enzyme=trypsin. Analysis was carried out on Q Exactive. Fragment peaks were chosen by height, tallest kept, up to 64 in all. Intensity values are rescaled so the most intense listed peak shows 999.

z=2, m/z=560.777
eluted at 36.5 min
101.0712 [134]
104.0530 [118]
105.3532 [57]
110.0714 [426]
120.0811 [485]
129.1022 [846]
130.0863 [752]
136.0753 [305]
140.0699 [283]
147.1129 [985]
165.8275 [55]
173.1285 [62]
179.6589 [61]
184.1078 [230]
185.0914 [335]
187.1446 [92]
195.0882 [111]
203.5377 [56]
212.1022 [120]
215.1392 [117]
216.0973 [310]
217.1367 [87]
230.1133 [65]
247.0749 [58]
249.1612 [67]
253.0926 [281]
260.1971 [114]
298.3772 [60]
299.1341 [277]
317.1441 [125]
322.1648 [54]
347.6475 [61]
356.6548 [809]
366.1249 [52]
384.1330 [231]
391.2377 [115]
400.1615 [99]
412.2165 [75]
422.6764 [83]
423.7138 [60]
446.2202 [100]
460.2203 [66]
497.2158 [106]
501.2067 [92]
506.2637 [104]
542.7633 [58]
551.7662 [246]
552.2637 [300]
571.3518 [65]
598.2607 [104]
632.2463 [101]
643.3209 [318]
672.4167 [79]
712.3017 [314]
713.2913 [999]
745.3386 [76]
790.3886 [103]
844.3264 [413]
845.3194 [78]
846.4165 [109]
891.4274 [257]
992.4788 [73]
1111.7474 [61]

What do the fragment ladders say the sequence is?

The precursor at m/z 560.777, charge 2+, has a neutral mass of 1119.539 Da.

y series, read from the C-terminus, starting from water plus a proton (19.018):
y1 147.1129: +128.0951 = K
y2 260.1971: +113.0842 = L/I
y3 391.2377: +131.0406 = M
y4 506.2637: +115.0260 = D
y5 643.3209: +137.0572 = H
y6 790.3886: +147.0677 = F
y7 891.4274: +101.0388 = T
y8 992.4788: +101.0514 = T
Subtract the last y ion from the whole peptide (MH+): 128.07 = Q

Assigned peptide QTTFHDMIK, theoretical mass 1119.538 Da. The steps do not tell L from I, so the letters chosen there are not shown by the ladders.

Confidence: 99%
Marked peaks: [(101.07, "a1"), (104.05, "imm(M)"), (110.07, "imm(H)"), (120.08, "imm(F)"), (129.10, "y1-H2O"), (130.09, "y1-NH3"), (147.11, "y1"), (212.10, "b2-H2O"), (230.11, "b2"), (247.07, "int. DM"), (253.09, "int. HD"), (260.20, "y2"), (322.16, "y5++"), (356.65, "b6-H2O++"), (384.13, "int. HDM"), (391.24, "y3"), (400.16, "int. FHD"), (446.22, "y7++"), (460.22, "b4-H2O"), (497.22, "int. HDMI"), (501.21, "int. TFHD"), (506.26, "y4"), (551.77, "parent-H2O++"), (552.26, "parent-NH3++"), (598.26, "b5-NH3"), (643.32, "y5"), (712.30, "b6-H2O"), (713.29, "b6-NH3"), (790.39, "y6"), (844.33, "b7-NH3"), (891.43, "y7"), (992.48, "y8")]